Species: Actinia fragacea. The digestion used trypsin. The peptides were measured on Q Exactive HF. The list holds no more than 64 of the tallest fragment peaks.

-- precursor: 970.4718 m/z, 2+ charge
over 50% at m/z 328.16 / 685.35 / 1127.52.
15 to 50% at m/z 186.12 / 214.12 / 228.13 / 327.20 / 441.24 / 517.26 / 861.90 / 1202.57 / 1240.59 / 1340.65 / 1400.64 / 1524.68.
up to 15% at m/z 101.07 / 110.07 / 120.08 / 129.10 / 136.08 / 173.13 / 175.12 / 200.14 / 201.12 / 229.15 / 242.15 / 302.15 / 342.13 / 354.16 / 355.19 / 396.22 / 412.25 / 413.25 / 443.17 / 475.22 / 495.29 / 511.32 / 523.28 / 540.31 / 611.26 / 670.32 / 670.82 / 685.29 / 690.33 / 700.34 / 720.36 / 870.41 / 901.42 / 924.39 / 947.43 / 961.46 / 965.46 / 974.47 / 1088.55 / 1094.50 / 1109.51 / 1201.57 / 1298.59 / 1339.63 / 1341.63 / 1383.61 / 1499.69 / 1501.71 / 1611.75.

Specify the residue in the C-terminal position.
Lysine [K].

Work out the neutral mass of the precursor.
By the relation M = (m/z − 1.00728) × 2, M is 1938.929 Da.

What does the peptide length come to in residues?
Peptide length = 18 residues.

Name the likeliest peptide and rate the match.
1. NVNLVC(+57.02)LPETDPAPTDGK | very high, 99%

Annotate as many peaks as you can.
129.10 is y1-H2O; 186.12 is a2; 200.14 is internal NL-CO; 214.12 is b2; 228.13 is internal NL; 327.20 is internal VNL; 328.16 is b3; 413.25 is a4; 441.24 is b4; 443.17 is internal PETD; 517.26 is y5; 523.28 is b5-NH3; 540.31 is b5; 611.26 is internal PETDPA; 685.35 is y7; 700.34 is b6; 901.42 is y9; 961.46 is p-H2O++; 1109.51 is y11-H2O; 1127.52 is y11; 1240.59 is y12; 1383.61 is y13-NH3; 1400.64 is y13; 1499.69 is y14

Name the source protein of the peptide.
MAM and LDL-receptor class A domain-containing protein 1-like (LOC116302414, A0A6P8IKS6, Actinia tenebrosa), residues 646 to 663; number of other genes with the same peptide: 1.

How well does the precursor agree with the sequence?
The m/z calculates to 970.4751, so the error is -3.4 ppm.

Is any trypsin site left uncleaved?
Missed cleavages: none.

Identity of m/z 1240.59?
m/z 1240.59 represents y12, namely the last 12 residues (LPETDPAPTDGK), charge 1+.